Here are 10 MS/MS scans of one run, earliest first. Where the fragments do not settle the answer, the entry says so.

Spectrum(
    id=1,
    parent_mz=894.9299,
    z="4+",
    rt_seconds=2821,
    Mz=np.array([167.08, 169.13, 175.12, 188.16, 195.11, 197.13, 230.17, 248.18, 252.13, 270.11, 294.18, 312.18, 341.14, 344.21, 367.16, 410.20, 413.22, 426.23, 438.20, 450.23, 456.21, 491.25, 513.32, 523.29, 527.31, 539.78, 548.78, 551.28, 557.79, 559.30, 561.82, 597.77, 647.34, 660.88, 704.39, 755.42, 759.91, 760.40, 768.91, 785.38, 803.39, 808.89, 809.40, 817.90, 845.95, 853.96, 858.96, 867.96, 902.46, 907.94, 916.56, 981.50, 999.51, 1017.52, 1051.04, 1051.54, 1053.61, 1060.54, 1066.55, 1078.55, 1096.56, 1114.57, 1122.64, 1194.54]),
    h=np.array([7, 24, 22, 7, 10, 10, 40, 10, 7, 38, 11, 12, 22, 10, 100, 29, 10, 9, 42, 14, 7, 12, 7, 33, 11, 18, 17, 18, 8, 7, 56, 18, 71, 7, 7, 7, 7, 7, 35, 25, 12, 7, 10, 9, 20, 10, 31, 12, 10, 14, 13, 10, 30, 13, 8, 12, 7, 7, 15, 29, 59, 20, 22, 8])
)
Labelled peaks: 367.16 = internal-PPGD, 647.34 = y5, 1096.56 = y10-H3PO4, 561.82 = b6-H3PO4²⁺, 438.20 = internal-PPGDA, 230.17 = tag ion, 270.11 = internal-PGD, 768.91 = b10-H3PO4²⁺, 999.51 = y9-H3PO4, 169.13 = internal-PV-CO, 341.14 = internal-PGDA, 175.12 = y1, 1122.64 = b6-H3PO4, 551.28 = internal-PPGDAL, 597.77 = y10²⁺, 548.78 = y10-H3PO4²⁺, 907.94 = b12-H2O²⁺, 450.23 = internal-PTPPG, 916.56 = b4, 803.39 = y7-H3PO4, 867.96 = b12-H3PO4²⁺, 312.18 = y2, 1051.54 = b16-H3PO4²⁺ M+1, 294.18 = internal-PPV, 527.31 = b5²⁺, 195.11 = internal-PP, 344.21 = b1, 809.40 = b10-H2O²⁺ M+1, 902.46 = y8-H3PO4, 413.22 = y3, 197.13 = internal-PV, 817.90 = b10²⁺, 1194.54 = y10, 1051.04 = b16-H3PO4²⁺, 808.89 = b10-H2O²⁺, 1053.61 = b5, 252.13 = internal-PPG, 559.30 = b3, 704.39 = b9-H3PO4²⁺, 660.88 = b8-H3PO4²⁺
Top hit: [TMT6plex]-NSQK[TMT6plex]HS[Phospho]PTSEPTPPGDALPPVSS[Phospho]PHTHR
Reliability: 0.90
Runners-up: [TMT6plex]-NSQK[TMT6plex]HS[Phospho]PTSEPTPPGDALPPVS[Phospho]SPHTHR 0.10
The fragments leave the site open.
Bonds covered: 10 of 27
From protein: Epidermal growth factor receptor kinase substrate 8-like protein 2 (EPS8L2, Q9H6S3)
Taxon: Homo sapiens

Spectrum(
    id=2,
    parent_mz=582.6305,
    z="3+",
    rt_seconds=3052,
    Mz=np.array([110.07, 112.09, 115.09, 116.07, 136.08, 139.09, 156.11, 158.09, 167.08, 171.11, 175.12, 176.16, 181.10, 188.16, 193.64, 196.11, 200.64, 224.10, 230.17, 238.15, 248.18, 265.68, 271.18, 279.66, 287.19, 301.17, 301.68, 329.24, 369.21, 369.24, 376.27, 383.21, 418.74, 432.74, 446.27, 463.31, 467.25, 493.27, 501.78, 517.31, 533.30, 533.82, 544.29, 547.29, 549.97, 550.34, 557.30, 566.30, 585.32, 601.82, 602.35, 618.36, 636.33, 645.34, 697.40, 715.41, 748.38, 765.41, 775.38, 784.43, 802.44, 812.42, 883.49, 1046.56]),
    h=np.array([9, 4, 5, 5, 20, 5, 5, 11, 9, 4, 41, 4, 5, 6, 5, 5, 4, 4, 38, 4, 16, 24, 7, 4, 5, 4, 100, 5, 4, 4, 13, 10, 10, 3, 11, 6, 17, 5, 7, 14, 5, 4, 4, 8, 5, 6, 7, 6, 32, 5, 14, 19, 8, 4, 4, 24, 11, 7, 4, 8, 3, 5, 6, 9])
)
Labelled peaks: 301.68 = b3²⁺, 175.12 = y1, 230.17 = tag ion, 585.32 = b3-NH3, 715.41 = y7, 136.08 = imm. Y, 618.36 = y6, 467.25 = b6-H3PO4²⁺, 517.31 = y5, 602.35 = b3, 158.09 = y1-NH3, 748.38 = b4-NH3, 446.27 = y4, 383.21 = b4²⁺, 1046.56 = y10-H3PO4, 784.43 = y8-H3PO4, 271.18 = y2-NH3, 765.41 = b4, 566.30 = b8-H3PO4²⁺, 883.49 = y9-H3PO4, 549.97 = p-H3PO4³⁺, 601.82 = b9-H3PO4²⁺, 193.64 = b1²⁺, 112.09 = imm. R-NH3, 697.40 = y7-H2O, 645.34 = b10-H3PO4²⁺, 432.74 = b5²⁺
Top hit: [TMT6plex]-RTDYVS[Phospho]PTASALR
Reliability: 0.99
Bonds covered: 9 of 12
From protein: Uncharacterized protein KIAA1671 (KIAA1671, Q9BY89)
Taxon: Homo sapiens

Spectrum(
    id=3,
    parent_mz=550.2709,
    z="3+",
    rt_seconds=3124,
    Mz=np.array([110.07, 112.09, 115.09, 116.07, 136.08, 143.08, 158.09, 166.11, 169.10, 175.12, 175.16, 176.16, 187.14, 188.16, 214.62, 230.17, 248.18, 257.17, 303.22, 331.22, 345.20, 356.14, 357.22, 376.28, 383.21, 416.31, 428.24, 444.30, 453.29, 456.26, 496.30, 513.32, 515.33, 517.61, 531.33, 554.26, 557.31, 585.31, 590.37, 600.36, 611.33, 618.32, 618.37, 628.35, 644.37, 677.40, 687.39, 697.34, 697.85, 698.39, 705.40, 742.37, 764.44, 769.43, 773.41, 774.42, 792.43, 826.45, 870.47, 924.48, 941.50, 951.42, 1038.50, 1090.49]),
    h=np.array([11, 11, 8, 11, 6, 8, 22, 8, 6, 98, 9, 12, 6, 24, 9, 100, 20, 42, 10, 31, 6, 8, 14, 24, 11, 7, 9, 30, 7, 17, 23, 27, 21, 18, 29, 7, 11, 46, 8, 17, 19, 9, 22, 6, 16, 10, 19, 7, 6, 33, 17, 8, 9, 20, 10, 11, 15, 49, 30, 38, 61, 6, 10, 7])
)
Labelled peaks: 230.17 = tag ion, 175.12 = y1, 257.17 = y4-H3PO4²⁺, 331.22 = b1, 444.30 = b2, 531.33 = b3, 513.32 = b3-H2O, 618.37 = b4, 158.09 = y1-NH3, 687.39 = b5-H2O, 517.61 = p-H3PO4³⁺, 705.40 = b5, 600.36 = b4-H2O, 792.43 = b6, 112.09 = imm. R-NH3, 774.42 = b6-H2O, 303.22 = a1, 1038.50 = b8, 677.40 = a5, 764.44 = a6, 166.11 = y2²⁺, 590.37 = a4, 554.26 = y10-H3PO4²⁺, 416.31 = a2, 628.35 = y5-H3PO4
Top hit: [TMT6plex]-TLSSSSMDLS[Phospho]RR
Reliability: 0.99
Bonds covered: 9 of 11
From protein: Kinesin light chain 2 (KLC2, Q9H0B6)
Taxon: Homo sapiens

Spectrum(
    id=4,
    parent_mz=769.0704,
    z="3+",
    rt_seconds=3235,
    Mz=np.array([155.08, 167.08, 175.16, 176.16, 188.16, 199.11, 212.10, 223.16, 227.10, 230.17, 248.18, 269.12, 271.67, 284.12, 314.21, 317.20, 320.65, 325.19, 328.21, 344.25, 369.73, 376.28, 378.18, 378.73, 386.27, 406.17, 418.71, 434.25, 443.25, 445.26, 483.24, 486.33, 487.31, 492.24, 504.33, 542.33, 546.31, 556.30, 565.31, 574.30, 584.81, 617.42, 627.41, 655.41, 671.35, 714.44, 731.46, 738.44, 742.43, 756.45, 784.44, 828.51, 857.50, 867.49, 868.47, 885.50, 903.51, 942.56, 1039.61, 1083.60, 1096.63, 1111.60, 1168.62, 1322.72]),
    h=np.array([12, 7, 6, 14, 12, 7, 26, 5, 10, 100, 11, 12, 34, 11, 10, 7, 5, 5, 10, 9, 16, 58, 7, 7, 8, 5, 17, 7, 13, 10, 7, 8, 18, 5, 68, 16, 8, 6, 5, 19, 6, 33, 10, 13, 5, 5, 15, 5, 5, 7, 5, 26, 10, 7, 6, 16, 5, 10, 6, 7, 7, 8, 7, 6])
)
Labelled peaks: 230.17 = tag ion, 504.33 = y2, 376.28 = y1, 271.67 = b3-H3PO4²⁺, 617.42 = y3, 212.10 = internal-PN, 828.51 = y5, 487.31 = y2-NH3, 418.71 = b5-H2O²⁺, 542.33 = b3-H3PO4, 885.50 = b6-H3PO4, 731.46 = y4, 655.41 = b4-H3PO4, 443.25 = b6-H3PO4²⁺, 269.12 = internal-GPN, 155.08 = internal-GP, 284.12 = internal-PEG, 942.56 = y7, 227.10 = internal-EP, 328.21 = b4-H3PO4²⁺, 386.27 = b1, 1111.60 = b8-H3PO4, 486.33 = y2-H2O, 756.45 = b5-H3PO4, 378.73 = b5-H3PO4²⁺, 1096.63 = y9, 1168.62 = b9-H3PO4, 199.11 = internal-EP-CO, 483.24 = b6-H2O²⁺, 1039.61 = y8, 556.30 = b8-H3PO4²⁺, 584.81 = b9-H3PO4²⁺, 1322.72 = y11, 320.65 = b3²⁺, 325.19 = internal-PNI, 714.44 = y4-NH3, 492.24 = b6²⁺
Top hit: [TMT6plex]-RSS[Phospho]ITEPEGPGGPNIQK[TMT6plex]
Reliability: 0.60
Runners-up: [TMT6plex]-RS[Phospho]SITEPEGPGGPNIQK[TMT6plex] 0.35
The fragments leave the site open.
From protein: Apoptosis-stimulating of p53 protein 1 (PPP1R13B, Q96KQ4)
Taxon: Homo sapiens

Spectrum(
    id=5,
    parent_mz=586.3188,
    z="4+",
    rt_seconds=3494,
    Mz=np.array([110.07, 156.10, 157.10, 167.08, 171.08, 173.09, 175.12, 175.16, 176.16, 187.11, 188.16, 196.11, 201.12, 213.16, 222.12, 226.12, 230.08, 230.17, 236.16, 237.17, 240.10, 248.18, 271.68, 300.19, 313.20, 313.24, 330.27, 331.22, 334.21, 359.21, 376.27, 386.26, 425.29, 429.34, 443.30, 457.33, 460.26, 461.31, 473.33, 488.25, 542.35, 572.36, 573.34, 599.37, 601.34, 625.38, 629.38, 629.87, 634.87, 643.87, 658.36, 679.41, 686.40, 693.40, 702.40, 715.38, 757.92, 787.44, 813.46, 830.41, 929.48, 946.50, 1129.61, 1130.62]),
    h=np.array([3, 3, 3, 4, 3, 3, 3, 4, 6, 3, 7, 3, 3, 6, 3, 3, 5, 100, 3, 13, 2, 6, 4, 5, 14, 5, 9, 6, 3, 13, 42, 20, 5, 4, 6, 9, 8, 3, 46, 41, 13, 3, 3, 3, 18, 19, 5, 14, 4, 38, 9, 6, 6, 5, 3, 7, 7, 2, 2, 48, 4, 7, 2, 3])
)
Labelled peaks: 230.17 = tag ion, 830.41 = b6, 473.33 = y2, 376.27 = y1, 488.25 = b2, 643.87 = b8²⁺, 601.34 = b3, 542.35 = y3-H3PO4, 359.21 = b1, 237.17 = y2²⁺, 658.36 = b4, 457.33 = internal-VK[TMT6plex], 460.26 = a2, 715.38 = b5, 757.92 = b10²⁺, 331.22 = a1, 629.38 = internal-GDVK[TMT6plex], 693.40 = b9²⁺, 230.08 = internal-GGD, 929.48 = b7, 429.34 = internal-VK[TMT6plex]-CO, 271.68 = y3-H3PO4²⁺, 634.87 = b8-H2O²⁺, 572.36 = internal-DVK[TMT6plex], 573.34 = a3
Top hit: [TMT6plex]-EELGGDVK[TMT6plex]VESTS[Phospho]PK[TMT6plex]
Reliability: 0.98
Bonds covered: 12 of 14
From protein: Lysine-specific demethylase 5C (KDM5C, P41229)
Taxon: Homo sapiens

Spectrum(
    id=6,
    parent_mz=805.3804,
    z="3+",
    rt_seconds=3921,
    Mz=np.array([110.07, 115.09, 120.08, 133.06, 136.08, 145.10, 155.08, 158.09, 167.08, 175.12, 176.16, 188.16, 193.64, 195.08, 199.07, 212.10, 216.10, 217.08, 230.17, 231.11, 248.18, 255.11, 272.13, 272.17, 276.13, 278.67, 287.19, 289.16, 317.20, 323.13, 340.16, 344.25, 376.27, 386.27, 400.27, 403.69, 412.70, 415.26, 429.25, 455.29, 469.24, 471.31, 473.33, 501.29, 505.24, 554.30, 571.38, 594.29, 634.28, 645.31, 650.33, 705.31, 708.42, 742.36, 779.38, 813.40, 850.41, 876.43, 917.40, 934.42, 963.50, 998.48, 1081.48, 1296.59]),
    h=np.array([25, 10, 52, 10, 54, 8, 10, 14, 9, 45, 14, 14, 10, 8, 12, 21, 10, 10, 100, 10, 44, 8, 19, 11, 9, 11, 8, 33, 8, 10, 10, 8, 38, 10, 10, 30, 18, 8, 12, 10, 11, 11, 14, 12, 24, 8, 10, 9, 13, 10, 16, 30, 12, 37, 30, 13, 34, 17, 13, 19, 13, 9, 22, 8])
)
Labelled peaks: 230.17 = tag ion, 136.08 = imm. Y, 120.08 = imm. F, 175.12 = y1, 289.16 = y2, 705.31 = y6, 403.69 = y7²⁺, 505.24 = y4, 1081.48 = y9, 272.13 = y2-NH3, 934.42 = y8, 412.70 = b5-H2O²⁺, 158.09 = y1-NH3, 917.40 = y8-NH3, 634.28 = y5, 429.25 = b6-H3PO4²⁺, 199.07 = internal-ES-H2O, 469.24 = b6-H2O²⁺, 278.67 = b3-H3PO4²⁺, 216.10 = internal-SQ, 386.27 = b1, 193.64 = b1²⁺, 217.08 = internal-ES, 455.29 = b2-H3PO4, 276.13 = internal-QF, 594.29 = b8-H2O²⁺, 1296.59 = y11, 554.30 = b8-H3PO4²⁺
Top hit: [TMT6plex]-RS[Phospho]TSTLYSQFQTAESENR
Reliability: 0.65
Runners-up: [TMT6plex]-RST[Phospho]STLYSQFQTAESENR 0.25
The fragments leave the site open.
From protein: Myotubularin-related protein 5 (SBF1, O95248)
Taxon: Homo sapiens

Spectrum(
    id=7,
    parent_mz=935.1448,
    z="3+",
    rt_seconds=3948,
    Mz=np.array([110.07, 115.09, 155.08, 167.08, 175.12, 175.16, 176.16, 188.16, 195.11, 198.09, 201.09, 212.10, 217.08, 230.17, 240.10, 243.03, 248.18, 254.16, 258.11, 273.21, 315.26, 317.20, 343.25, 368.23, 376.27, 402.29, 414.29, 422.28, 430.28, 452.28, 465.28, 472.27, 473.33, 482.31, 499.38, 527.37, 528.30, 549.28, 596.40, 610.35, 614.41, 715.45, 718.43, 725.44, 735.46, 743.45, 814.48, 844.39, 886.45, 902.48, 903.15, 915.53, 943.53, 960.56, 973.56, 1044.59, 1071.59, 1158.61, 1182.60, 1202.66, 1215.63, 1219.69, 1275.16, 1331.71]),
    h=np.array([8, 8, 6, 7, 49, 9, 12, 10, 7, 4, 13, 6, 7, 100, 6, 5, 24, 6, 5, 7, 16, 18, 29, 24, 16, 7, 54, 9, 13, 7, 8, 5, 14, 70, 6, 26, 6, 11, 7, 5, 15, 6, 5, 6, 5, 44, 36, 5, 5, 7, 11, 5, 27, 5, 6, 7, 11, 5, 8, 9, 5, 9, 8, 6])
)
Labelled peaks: 230.17 = tag ion, 482.31 = y4, 414.29 = b2, 175.12 = y1, 743.45 = b5, 814.48 = b6, 343.25 = b1, 943.53 = b7, 527.37 = b3, 368.23 = y6²⁺, 315.26 = a1, 614.41 = b4, 201.09 = internal-EA, 1071.59 = b8, 1219.69 = y12-H3PO4, 465.28 = y4-NH3, 596.40 = b4-H2O, 195.11 = internal-PP, 217.08 = internal-SE, 452.28 = y8-H3PO4²⁺, 902.48 = p-H3PO4³⁺, 254.16 = internal-PR, 240.10 = internal-EQ-H2O, 725.44 = b5-H2O, 715.45 = a5, 499.38 = a3, 735.46 = y6, 718.43 = y6-NH3, 1158.61 = b9, 1215.63 = b10, 915.53 = a7, 258.11 = internal-EQ, 610.35 = y12-H3PO4²⁺
Top hit: [TMT6plex]-IAISEAEQSGAAEGTASVS[Phospho]PRPPIR
Reliability: 0.95
Bonds covered: 13 of 24
From protein: Proline-rich protein 14 (PRR14, Q9BWN1)
Taxon: Homo sapiens

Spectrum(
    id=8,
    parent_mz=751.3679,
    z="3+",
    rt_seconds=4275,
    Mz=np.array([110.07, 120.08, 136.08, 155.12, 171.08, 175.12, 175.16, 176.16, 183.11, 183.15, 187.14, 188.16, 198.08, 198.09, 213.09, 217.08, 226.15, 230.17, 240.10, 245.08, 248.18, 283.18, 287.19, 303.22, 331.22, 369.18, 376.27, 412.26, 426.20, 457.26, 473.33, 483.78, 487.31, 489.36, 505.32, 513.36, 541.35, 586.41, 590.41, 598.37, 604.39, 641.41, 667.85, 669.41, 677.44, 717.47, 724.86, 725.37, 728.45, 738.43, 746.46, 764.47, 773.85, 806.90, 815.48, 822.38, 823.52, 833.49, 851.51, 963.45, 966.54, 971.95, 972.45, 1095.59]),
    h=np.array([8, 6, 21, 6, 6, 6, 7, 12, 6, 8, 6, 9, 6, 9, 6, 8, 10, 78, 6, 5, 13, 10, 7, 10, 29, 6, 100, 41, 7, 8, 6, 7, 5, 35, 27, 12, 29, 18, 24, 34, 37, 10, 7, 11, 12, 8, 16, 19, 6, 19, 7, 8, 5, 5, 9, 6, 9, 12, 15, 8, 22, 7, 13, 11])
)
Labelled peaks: 376.27 = y1, 230.17 = tag ion, 489.36 = y2, 598.37 = b4, 331.22 = b1, 541.35 = b3, 590.41 = y3, 966.54 = b8-H3PO4, 738.43 = b6-H3PO4, 851.51 = b7-H3PO4, 677.44 = y4, 513.36 = a3, 833.49 = y6-H3PO4, 669.41 = b5, 1095.59 = b9-H3PO4, 641.41 = a5, 303.22 = a1, 764.47 = y5, 217.08 = internal-DE-CO, 287.19 = y3-NH3²⁺, 746.46 = y5-H2O, 245.08 = internal-DE
Top hit: [TMT6plex]-TPLGAS[Phospho]LDEQS[Phospho]SSTLK[TMT6plex]
Reliability: 0.80
Runners-up: [TMT6plex]-TPLGAS[Phospho]LDEQSS[Phospho]STLK[TMT6plex] 0.15
The fragments leave the site open.
From protein: Protein ITPRID2 (ITPRID2, P28290)
Taxon: Homo sapiens

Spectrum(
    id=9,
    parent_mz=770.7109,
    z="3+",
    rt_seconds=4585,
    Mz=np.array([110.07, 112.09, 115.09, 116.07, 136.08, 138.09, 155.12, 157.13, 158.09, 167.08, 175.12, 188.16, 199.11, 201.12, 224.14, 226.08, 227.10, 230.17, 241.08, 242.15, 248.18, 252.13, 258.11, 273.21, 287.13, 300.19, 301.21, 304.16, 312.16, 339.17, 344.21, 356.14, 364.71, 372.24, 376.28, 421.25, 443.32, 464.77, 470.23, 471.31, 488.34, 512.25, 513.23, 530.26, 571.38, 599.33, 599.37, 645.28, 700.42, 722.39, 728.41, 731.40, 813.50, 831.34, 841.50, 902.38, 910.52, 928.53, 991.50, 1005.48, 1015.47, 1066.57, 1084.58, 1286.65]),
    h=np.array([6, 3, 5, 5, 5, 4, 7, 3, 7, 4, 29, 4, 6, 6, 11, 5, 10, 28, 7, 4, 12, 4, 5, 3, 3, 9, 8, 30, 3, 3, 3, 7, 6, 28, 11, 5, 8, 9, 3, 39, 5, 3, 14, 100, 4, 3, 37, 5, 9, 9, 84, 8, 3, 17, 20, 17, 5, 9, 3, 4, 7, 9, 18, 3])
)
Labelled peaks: 530.26 = y4, 728.41 = b5, 471.31 = b3, 599.37 = b4, 304.16 = y2, 175.12 = y1, 372.24 = b2, 230.17 = tag ion, 841.50 = b6, 1084.58 = b9-H3PO4, 902.38 = y8, 831.34 = y7, 513.23 = y4-NH3, 227.10 = internal-PE, 928.53 = b7, 700.42 = a5, 301.21 = b1, 443.32 = a3, 1015.47 = y9, 158.09 = y1-NH3, 356.14 = internal-PEE, 201.12 = internal-LS, 199.11 = internal-PE-CO, 645.28 = y5, 258.11 = internal-QE, 910.52 = b7-H2O, 571.38 = a4, 242.15 = internal-LAG, 813.50 = a6, 512.25 = y4-H2O, 287.13 = y2-NH3, 273.21 = a1, 112.09 = imm. R-NH3
Top hit: [TMT6plex]-AAVQELSSS[Phospho]ILAGEDPEER
Reliability: 0.70
Runners-up: [TMT6plex]-AAVQELSS[Phospho]SILAGEDPEER 0.25
The fragments leave the site open.
From protein: Presenilin-1 (PSEN1, P49768)
Taxon: Homo sapiens

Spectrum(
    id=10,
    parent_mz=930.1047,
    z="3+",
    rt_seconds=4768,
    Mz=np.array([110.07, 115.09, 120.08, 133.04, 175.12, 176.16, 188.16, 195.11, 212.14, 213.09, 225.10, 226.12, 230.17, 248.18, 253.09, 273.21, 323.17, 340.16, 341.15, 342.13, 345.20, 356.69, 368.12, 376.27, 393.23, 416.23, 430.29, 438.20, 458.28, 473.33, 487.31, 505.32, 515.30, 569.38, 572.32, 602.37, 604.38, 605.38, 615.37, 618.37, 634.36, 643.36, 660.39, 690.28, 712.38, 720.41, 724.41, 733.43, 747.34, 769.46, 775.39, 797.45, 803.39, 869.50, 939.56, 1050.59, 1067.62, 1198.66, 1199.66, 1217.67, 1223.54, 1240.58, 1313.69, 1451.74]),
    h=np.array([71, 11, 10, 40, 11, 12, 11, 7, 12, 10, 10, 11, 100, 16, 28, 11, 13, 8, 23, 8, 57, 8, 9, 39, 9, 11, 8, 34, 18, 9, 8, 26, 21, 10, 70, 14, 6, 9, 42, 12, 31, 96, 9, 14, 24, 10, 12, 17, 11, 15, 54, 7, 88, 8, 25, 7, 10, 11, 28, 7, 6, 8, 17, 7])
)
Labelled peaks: 230.17 = tag ion, 643.36 = b5, 803.39 = b6, 110.07 = imm. H, 572.32 = b4, 345.20 = b1, 775.39 = a6, 615.37 = a5, 133.04 = imm. C(cam), 438.20 = internal-PPQD, 939.56 = y9-H3PO4, 341.15 = internal-PQD, 515.30 = b3, 458.28 = b2, 1313.69 = y12-H3PO4, 769.46 = y7-H3PO4, 690.28 = internal-PPQDHD, 323.17 = internal-PPQ, 1198.66 = y11-H3PO4, 1067.62 = y10-H3PO4, 569.38 = y5-H3PO4, 368.12 = internal-DHD, 487.31 = a3, 430.29 = a2, 1240.58 = b10
Top hit: [TMT6plex]-DLGGAC[Carbamidomethyl]PPQDHDMQGLAERIS[Phospho]VL
Reliability: 0.99
Bonds covered: 7 of 22
From protein: Serine/threonine-protein kinase D2 (PRKD2, Q9BZL6)
Taxon: Homo sapiens

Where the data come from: The biological source of the sample is Homo sapiens. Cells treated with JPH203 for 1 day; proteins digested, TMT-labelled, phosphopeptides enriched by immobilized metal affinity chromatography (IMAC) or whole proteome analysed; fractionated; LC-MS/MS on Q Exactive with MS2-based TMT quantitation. Sample details: strain: KKU-213; material: biliary tract cancer cells; extract: IMAC phosphopeptide enrichment. The digestion used trypsin. Instrument for these spectra: Q Exactive.